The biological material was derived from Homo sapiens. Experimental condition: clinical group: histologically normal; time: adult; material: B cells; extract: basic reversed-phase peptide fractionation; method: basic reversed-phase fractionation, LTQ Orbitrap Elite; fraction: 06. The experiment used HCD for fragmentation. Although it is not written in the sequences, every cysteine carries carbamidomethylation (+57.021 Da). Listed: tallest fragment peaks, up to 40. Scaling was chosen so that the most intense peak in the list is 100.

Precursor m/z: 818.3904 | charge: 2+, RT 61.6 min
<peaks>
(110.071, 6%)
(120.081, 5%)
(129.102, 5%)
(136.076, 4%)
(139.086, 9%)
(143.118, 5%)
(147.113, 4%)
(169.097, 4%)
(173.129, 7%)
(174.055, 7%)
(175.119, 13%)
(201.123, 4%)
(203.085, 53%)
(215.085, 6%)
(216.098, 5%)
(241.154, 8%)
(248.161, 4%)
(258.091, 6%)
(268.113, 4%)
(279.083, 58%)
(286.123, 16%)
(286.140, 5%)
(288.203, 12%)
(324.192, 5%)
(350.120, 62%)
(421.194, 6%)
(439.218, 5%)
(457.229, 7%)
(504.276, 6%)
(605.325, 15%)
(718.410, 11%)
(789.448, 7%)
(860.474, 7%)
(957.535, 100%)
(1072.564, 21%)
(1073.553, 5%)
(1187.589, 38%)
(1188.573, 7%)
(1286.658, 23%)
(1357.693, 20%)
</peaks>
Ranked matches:
1. MM(+15.99)AVDDPAAITSEIR (prob. 0.55)
2. M(+15.99)MAVDDPAAITSEIR (prob. 0.45)
The doubt is over which residue is modified.
Precursor neutral mass: 1634.766 Da
Ion assignments, taking the likeliest candidate:
  169.097 PA internal
  175.119 y1
  215.085 b2-CH4SO
  279.083 b2
  286.123 b3-CH4SO
  286.140 AVD internal
  288.203 y2
  350.120 b3
  504.276 y4
  605.325 y5
  718.410 y6
  789.448 y7
  957.535 y9
  1072.564 y10
  1187.589 y11
  1286.658 y12
  1357.693 y13